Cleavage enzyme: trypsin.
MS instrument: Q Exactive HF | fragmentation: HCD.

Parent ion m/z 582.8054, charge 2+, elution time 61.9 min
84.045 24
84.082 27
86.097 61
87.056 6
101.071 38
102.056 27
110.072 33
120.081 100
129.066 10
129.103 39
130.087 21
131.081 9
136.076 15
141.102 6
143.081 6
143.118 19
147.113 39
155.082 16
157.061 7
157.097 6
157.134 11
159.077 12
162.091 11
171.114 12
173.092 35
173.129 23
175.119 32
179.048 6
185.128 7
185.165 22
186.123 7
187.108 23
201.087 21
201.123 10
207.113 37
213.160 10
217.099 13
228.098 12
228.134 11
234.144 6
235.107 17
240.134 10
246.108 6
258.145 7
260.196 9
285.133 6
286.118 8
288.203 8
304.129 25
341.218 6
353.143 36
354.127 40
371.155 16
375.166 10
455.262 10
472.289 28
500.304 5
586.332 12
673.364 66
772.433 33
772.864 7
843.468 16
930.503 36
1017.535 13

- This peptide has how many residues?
  Peptide length = 11 residues.

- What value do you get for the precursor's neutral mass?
  1163.596 Da, obtained as 2 × (m/z − 1.00728).

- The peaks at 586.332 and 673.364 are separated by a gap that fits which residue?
  Peak-to-peak difference 87.032; matches serine (S), residue mass 87.032.

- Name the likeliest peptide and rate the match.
  FSSAVSNPSLR (0.99)

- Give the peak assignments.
  175.12  y1
288.20  y2
472.29  y4
586.33  y5
673.36  y6
772.43  y7
843.47  y8
930.50  y9
1017.54  y10
235.11  b2
455.26  y4-NH3
217.10  b2-H2O
304.13  b3-H2O
375.17  b4-H2O
207.11  a2
131.08  internal SA-CO
143.12  internal AV-CO
159.08  internal SA
171.11  internal AV
173.13  internal SL-CO
187.11  internal VS
201.12  internal SL
228.10  internal SSA-H2O
240.13  internal SAV-H2O
246.11  internal SSA
258.15  internal SAV
86.10  imm. L/I
87.06  imm. N
120.08  imm. F

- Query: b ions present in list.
  b2.